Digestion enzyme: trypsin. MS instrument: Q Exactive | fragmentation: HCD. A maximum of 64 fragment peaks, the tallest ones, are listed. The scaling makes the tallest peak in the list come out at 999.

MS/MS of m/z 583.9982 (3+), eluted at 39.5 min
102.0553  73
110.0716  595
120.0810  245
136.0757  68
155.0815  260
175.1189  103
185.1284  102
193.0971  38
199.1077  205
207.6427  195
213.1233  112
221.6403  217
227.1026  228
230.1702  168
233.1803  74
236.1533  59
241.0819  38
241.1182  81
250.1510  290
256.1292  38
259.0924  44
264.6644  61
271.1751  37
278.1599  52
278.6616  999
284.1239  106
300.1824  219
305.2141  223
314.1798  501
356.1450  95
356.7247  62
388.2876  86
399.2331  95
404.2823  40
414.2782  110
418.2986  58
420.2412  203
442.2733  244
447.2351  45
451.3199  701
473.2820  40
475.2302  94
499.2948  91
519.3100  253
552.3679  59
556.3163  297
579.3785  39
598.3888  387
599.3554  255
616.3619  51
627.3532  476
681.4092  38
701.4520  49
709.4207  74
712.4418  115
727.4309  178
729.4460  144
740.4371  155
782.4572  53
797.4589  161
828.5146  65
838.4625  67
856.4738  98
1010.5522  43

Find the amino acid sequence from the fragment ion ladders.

Precursor m/z 583.9982, charge 3+, neutral mass 1748.973 Da.

y ions read from the C-terminal end; the starting point is water plus a proton (19.018):
y1 451.3199: +432.3021 = K(+304.21)
y2 598.3888: +147.0689 = F
y3 727.4309: +129.0421 = E
y4 856.4738: +129.0429 = E
y6 1010.5522: +154.0784 = a gap that could be G + P
Spacing between the final y ion and MH+: 739.43 = an unassigned stretch

b-ion ladder, read starting at the N-terminus, from a single proton (1.007):
b1 442.2733: +441.2660 = H with the terminal +304.21
b2 499.2948: +57.0215 = G
b3 556.3163: +57.0215 = G
b4 627.3532: +71.0369 = A
b5 740.4371: +113.0839 = L/I
b6 797.4589: +57.0218 = G

Across the two ladders, b 797.4589 to the complement of y 856.4738: 97.05 = P

The spectrum is assigned to (+304.21)-HGGALGPEEFK(+304.21), calculated mass 1748.971 Da. Telling L from I takes more than these masses.

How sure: secure
Peak labels: immonium E at 102.0553, immonium H at 110.0716, immonium F at 120.0810, int GP at 155.0815, int AL at 185.1284, int PE-CO at 199.1077, b1++ at 221.6403, int PE at 227.1026, int EE-H2O at 241.0819, b2++ at 250.1510, int EE at 259.0924, b3++ at 278.6616, int GPE at 284.1239, intact tag at 305.2141, b4++ at 314.1798, int PEE at 356.1450, b6++ at 399.2331, a1 at 414.2782, b1 at 442.2733, y1 at 451.3199, b2 at 499.2948, b3 at 556.3163, y2 at 598.3888, a4 at 599.3554, b4 at 627.3532, y3-H2O at 709.4207, a5 at 712.4418, y3 at 727.4309, b5 at 740.4371, b6 at 797.4589, y4-H2O at 838.4625, y4 at 856.4738, y6 at 1010.5522